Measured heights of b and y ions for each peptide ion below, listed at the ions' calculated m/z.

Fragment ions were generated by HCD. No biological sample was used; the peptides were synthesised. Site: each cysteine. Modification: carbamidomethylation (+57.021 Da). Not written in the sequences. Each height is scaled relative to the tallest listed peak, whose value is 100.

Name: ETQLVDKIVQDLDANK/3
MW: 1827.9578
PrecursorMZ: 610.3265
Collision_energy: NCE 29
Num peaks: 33
147.113 8 y(1)
231.098 8 b(2)
261.156 13 y(2)
280.656 1 y(5)^2
332.193 24 y(3)
359.156 12 b(3)
402.198 6 y(7)^2
407.719 1 b(7)^2
447.220 22 y(4)
451.733 5 y(8)^2
464.261 1 b(8)^2
472.240 7 b(4)
508.275 1 y(9)^2
560.304 23 y(5)
571.309 5 b(5)
572.322 19 y(10)^2
629.836 79 y(11)^2
635.338 1 b(11)^2
675.331 51 y(6)
679.370 100 y(12)^2
686.336 2 b(6)
735.912 84 y(13)^2
799.941 28 y(14)^2
803.389 56 y(7)
814.430 5 b(7)
850.465 4 y(15)^2
902.458 50 y(8)
927.515 12 b(8)
1015.542 19 y(9)
1026.583 5 b(9)
1143.637 2 y(10)
1258.664 5 y(11)
1357.732 2 y(12)

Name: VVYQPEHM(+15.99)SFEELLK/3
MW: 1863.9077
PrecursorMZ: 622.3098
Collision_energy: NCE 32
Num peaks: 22
147.113 21 y(1)
199.144 48 b(2)
260.197 18 y(2)
362.207 3 b(3)
373.281 8 y(3)
490.266 1 b(4)
502.324 6 y(4)
575.284 26 y(9)^2
631.366 2 y(5)
639.805 3 y(10)^2
682.303 1 b(11)^2
688.332 100 y(11)^2
752.361 2 y(12)^2
778.435 3 y(6)
803.366 1 b(13)^2
833.893 20 y(13)^2
865.467 10 y(7)
883.427 5 y(14)^2
1012.502 6 y(8)
1149.561 5 y(9)
1278.604 1 y(10)
1375.656 19 y(11)

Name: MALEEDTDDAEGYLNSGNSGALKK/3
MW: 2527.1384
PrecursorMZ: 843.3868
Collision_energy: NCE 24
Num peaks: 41
147.113 3 y(1)
203.085 82 b(2)
275.208 4 y(2)
316.169 41 b(3)
388.292 3 y(3)
431.243 2 y(9)^2
445.212 23 b(4)
488.265 5 y(10)^2
516.350 2 y(5)
544.807 6 y(11)^2
574.254 7 b(5)
603.382 2 y(6)
626.338 2 y(12)^2
654.849 9 y(13)^2
689.281 4 b(6)
717.425 1 y(7)
719.370 6 y(14)^2
754.889 11 y(15)^2
774.447 7 y(8)
790.329 2 b(7)
812.402 10 y(16)^2
861.479 10 y(9)
869.916 17 y(17)^2
920.440 27 y(18)^2
975.522 17 y(10)
977.953 60 y(19)^2
1020.383 2 b(9)
1042.474 100 y(20)^2
1088.606 10 y(11)
1091.420 2 b(10)
1106.996 97 y(21)^2
1163.538 55 y(22)^2
1199.056 19 y(23)^2
1220.462 3 b(11)
1251.669 3 y(12)
1277.484 4 b(12)
1308.691 7 y(13)
1437.733 3 y(14)
1440.547 1 b(13)
1508.770 3 y(15)
1623.797 2 y(16)

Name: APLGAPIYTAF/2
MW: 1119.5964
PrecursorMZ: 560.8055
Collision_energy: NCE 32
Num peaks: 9
166.086 100 y(1)
169.097 7 b(2)
237.123 18 y(2)
282.181 50 b(3)
339.203 13 b(4)
410.240 21 b(5)
507.293 8 b(6)
620.377 34 b(7)
783.440 13 b(8)

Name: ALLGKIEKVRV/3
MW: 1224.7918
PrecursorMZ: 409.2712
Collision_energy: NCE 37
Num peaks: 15
118.086 2 y(1)
185.128 17 b(2)
274.187 12 y(2)
372.242 6 y(6)^2
373.256 14 y(3)
436.290 10 y(7)^2
464.801 31 y(8)^2
501.351 40 y(4)
521.343 17 y(9)^2
577.885 2 y(10)^2
630.393 100 y(5)
725.456 2 b(7)
743.477 100 y(6)
871.572 7 y(7)
928.594 31 y(8)

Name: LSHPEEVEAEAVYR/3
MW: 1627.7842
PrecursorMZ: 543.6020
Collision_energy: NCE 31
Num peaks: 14
175.119 54 y(1)
201.123 44 b(2)
338.182 51 y(2)
396.698 9 b(7)^2
437.251 39 y(3)
461.219 20 b(8)^2
508.288 75 y(4)
637.330 52 y(5)
693.320 54 b(6)
708.367 100 y(6)
792.389 39 b(7)
837.410 18 y(7)
921.431 38 b(8)
992.468 13 b(9)

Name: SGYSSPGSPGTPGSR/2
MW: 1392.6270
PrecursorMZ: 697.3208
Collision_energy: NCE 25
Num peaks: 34
145.061 1 b(2)
175.119 1 y(1)
262.151 1 y(2)
308.124 15 b(3)
319.172 1 y(3)
336.177 1 y(7)^2
379.693 1 y(8)^2
395.156 7 b(4)
408.204 1 y(9)^2
416.225 33 y(4)
456.730 30 y(10)^2
482.188 17 b(5)
500.246 15 y(11)^2
517.273 2 y(5)
543.762 4 y(12)^2
574.294 2 y(6)
579.241 2 b(6)
625.294 4 y(13)^2
636.262 2 b(7)
653.805 1 y(14)^2
671.347 56 y(7)
723.294 15 b(8)
758.379 5 y(8)
815.401 7 y(9)
820.347 1 b(9)
877.369 1 b(10)
912.453 100 y(10)
978.416 8 b(11)
999.485 13 y(11)
1075.469 1 b(12)
1086.517 10 y(12)
1132.491 1 b(13)
1219.523 1 b(14)
1249.581 1 y(13)

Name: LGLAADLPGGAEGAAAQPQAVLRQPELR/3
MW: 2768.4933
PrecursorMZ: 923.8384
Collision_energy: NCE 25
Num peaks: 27
171.113 1 b(2)
175.119 1 y(1)
284.197 4 b(3)
288.203 2 y(2)
355.234 4 b(4)
426.271 3 b(5)
456.275 1 y(7)^2
514.298 1 y(4)
541.298 12 b(6)
653.883 1 y(11)^2
654.382 16 b(7)
717.912 1 y(12)^2
751.435 1 b(8)
753.431 1 y(13)^2
788.950 1 y(14)^2
808.456 1 b(9)
852.979 4 y(16)^2
917.500 3 y(17)^2
953.019 1 y(18)^2
981.529 2 y(19)^2
1010.040 6 y(20)^2
1058.567 100 y(21)^2
1065.557 1 b(12)
1115.109 10 y(22)^2
1172.622 11 y(23)^2
1208.141 8 y(24)^2
1243.659 3 y(25)^2

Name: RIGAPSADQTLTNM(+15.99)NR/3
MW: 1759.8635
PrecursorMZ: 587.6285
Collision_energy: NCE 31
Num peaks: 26
175.119 4 y(1)
270.192 3 b(2)
289.162 7 y(2)
291.672 1 b(6)^2
326.148 4 y(5)^2
327.190 1 b(7)^2
382.690 4 y(6)^2
384.704 13 b(8)^2
398.251 48 b(4)
436.197 8 y(3)
448.733 4 b(9)^2
499.257 18 b(10)^2
550.240 32 y(4)
555.799 2 b(11)^2
582.336 29 b(6)
606.323 4 b(12)^2
651.288 100 y(5)
653.373 45 b(7)
764.372 45 y(6)
768.400 58 b(8)
865.420 34 y(7)
896.458 29 b(9)
993.478 4 y(8)
997.506 20 b(10)
1108.505 1 y(9)
1110.590 3 b(11)

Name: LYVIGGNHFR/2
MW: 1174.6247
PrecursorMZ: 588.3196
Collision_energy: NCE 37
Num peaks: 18
175.119 12 y(1)
277.155 100 b(2)
315.659 1 y(5)^2
322.187 7 y(2)
344.170 11 y(6)^2
376.223 12 b(3)
400.712 13 y(7)^2
450.246 3 y(8)^2
459.246 5 y(3)
489.307 1 b(4)
531.778 1 y(9)^2
573.289 3 y(4)
630.311 12 y(5)
687.332 99 y(6)
800.416 80 y(7)
854.452 1 b(8)
899.485 50 y(8)
1062.548 6 y(9)

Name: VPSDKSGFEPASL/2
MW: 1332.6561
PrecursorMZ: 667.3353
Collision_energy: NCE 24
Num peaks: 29
132.102 5 y(1)
197.128 16 b(2)
219.134 42 y(2)
284.160 3 b(3)
290.171 2 y(3)
387.224 88 y(4)
399.187 4 b(4)
474.227 3 b(9)^2
516.266 6 y(5)
522.753 12 b(10)^2
527.282 4 b(5)
558.272 45 b(11)^2
569.275 1 y(11)^2
601.788 54 b(12)^2
614.314 2 b(6)
617.801 100 y(12)^2
663.335 1 y(6)
671.336 1 b(7)
720.356 1 y(7)
807.388 1 y(8)
818.404 5 b(8)
935.483 2 y(9)
947.447 40 b(9)
1044.500 1 b(10)
1050.510 2 y(10)
1115.537 13 b(11)
1137.542 14 y(11)
1202.569 2 b(12)
1234.595 5 y(12)

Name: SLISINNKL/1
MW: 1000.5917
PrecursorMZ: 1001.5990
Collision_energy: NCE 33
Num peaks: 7
201.123 100 b(2)
260.197 20 y(2)
314.207 42 b(3)
374.240 26 y(3)
401.239 53 b(4)
488.283 53 y(4)
688.399 35 y(6)

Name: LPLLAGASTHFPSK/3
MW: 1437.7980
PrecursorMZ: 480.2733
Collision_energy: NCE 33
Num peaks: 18
147.113 41 y(1)
211.144 100 b(2)
234.145 6 y(2)
308.166 12 y(5)^2
324.228 31 b(3)
331.198 39 y(3)
437.725 5 y(8)^2
466.235 33 y(9)^2
478.266 25 y(4)
501.754 56 y(10)^2
558.296 53 y(11)^2
614.838 34 y(12)^2
663.364 25 y(13)^2
716.373 9 y(6)
803.405 16 y(7)
931.463 25 y(9)
1002.500 20 y(10)
1115.584 8 y(11)

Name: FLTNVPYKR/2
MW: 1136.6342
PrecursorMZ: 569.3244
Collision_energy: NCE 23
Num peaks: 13
175.119 11 y(1)
261.160 30 b(2)
362.207 10 b(3)
388.724 3 y(6)^2
439.248 76 y(7)^2
476.250 9 b(4)
495.790 26 y(8)^2
563.330 100 y(4)
575.319 23 b(5)
662.398 14 y(5)
776.441 31 y(6)
877.489 88 y(7)
990.573 4 y(8)